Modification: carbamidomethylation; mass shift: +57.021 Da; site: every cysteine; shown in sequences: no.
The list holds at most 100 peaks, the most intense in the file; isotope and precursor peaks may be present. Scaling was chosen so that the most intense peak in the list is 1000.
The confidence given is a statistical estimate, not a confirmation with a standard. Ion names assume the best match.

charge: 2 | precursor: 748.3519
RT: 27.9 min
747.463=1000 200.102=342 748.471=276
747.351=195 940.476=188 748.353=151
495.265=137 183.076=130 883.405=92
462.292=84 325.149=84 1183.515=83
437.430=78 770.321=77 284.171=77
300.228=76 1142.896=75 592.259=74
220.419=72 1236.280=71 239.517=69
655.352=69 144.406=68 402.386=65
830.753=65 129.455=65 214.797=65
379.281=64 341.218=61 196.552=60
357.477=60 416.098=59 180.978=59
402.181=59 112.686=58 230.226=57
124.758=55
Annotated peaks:
284.171 → y2+ +HK
495.265 → y4+ +PN
770.321 → y6+ +CD
883.405 → y7+ +L
1183.515 → y11+
592.259 → y11++
200.102 → b2+ +AQ
183.076 → b2-NH3+
748.353 → precursor++
Top hit: AQLGGGELCDPNHK, probability 90%
Mods: only the fixed ones
Formula: C61H98N20O22S
Theoretical neutral mass: 1494.6885 Da
Mass error: +0.5 ppm
Explained intensity: 26%
Cleavages seen: 6 of 13
Protein: Apoptosis regulator BAX (BAX, A0A0B4KJW4)
Position in protein: 46-59
Precursor neutral mass: 1494.689 Da
Order not shown by the fragments: A1-Q2, G4-E7, C9-D10, P11-N12, H13-K14

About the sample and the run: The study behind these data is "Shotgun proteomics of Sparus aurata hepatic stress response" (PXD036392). Sample source (organism): Sparus aurata. Experimental condition: material: liver; trial: net handling; time: 45 days. The proteins were cleaved with trypsin. Data were collected on Q Exactive.